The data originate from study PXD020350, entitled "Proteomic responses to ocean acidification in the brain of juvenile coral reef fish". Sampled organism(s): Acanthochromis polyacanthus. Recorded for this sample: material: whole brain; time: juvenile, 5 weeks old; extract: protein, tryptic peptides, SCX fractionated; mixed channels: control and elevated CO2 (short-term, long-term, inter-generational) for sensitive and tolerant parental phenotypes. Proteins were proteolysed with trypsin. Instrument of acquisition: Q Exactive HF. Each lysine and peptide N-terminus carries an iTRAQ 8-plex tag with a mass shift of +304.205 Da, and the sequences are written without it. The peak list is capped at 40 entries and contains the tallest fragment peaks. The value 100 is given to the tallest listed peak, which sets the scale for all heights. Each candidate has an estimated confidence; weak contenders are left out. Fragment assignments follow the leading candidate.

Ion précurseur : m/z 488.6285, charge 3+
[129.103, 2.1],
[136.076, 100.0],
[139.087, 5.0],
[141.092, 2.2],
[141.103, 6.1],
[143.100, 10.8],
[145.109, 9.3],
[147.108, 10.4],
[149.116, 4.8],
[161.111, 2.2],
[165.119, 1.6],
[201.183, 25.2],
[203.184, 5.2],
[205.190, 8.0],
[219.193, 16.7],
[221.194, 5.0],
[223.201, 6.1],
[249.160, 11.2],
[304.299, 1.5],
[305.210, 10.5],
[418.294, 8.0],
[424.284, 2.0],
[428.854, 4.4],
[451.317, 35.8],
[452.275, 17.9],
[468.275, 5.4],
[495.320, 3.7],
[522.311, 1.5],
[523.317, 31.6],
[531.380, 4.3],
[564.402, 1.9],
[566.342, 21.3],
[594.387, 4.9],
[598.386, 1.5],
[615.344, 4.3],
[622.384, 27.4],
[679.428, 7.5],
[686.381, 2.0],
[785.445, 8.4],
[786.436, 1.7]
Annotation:
451.317 → y1
566.342 → y2
679.428 → y3
452.275 → b1
523.317 → b2
622.384 → b3
785.445 → b4
424.284 → a1
495.320 → a2
594.387 → a3
136.076 → immonium Y
305.210 → cleaved tag
Peptide call: FAVYIDK
Match probability: 0.99
Next best: none
Modifications: only the fixed ones
Elemental formula: C56[13C]14H110N14[15N]2O17
Mass error: -0.6 ppm
Share of listed intensity explained: 62%
Bonds covered: 6 of 6
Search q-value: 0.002
Protein match: Neurofilament medium chain a (A0A3Q1HS12)
Position in protein: 105-111
Taxon: Acanthochromis polyacanthus
Precursor neutral mass: 1462.864 Da
Residues whose order the peaks leave open: none